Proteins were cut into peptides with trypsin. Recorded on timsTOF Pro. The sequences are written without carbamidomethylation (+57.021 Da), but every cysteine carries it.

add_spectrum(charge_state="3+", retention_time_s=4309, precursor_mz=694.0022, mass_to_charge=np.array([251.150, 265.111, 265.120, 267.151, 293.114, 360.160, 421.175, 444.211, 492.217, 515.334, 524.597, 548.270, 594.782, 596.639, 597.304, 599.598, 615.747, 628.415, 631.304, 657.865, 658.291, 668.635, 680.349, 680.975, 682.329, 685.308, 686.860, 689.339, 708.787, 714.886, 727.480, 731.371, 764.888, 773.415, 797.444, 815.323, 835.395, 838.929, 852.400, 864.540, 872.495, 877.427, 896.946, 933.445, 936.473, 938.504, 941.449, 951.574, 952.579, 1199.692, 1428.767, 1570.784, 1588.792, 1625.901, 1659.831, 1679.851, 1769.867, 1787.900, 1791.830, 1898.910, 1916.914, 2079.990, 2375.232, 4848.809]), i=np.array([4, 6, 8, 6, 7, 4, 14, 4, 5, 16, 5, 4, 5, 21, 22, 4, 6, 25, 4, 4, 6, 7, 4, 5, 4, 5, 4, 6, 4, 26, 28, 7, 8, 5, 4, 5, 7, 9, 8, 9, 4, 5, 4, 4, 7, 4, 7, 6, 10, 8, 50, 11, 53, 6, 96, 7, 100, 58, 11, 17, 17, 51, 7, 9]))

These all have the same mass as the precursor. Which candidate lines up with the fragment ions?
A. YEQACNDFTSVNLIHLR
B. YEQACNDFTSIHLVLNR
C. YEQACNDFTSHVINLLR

Answer: C (YEQACNDFTSHVINLLR).

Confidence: very high, 99%
Fragment annotation: [(265.12, "a2"), (293.11, "b2"), (421.18, "b3"), (492.22, "b4"), (515.33, "y4"), (596.64, "y15+++"), (628.42, "y5"), (657.87, "y11++"), (714.89, "y12++"), (727.48, "y6"), (864.54, "y7"), (951.57, "y8"), (1199.69, "y10"), (1428.77, "y12"), (1570.78, "y13-H2O"), (1588.79, "y13"), (1659.83, "y14"), (1769.87, "y15-H2O"), (1787.90, "y15"), (1898.91, "y16-H2O"), (1916.91, "y16"), (2079.99, "prec")]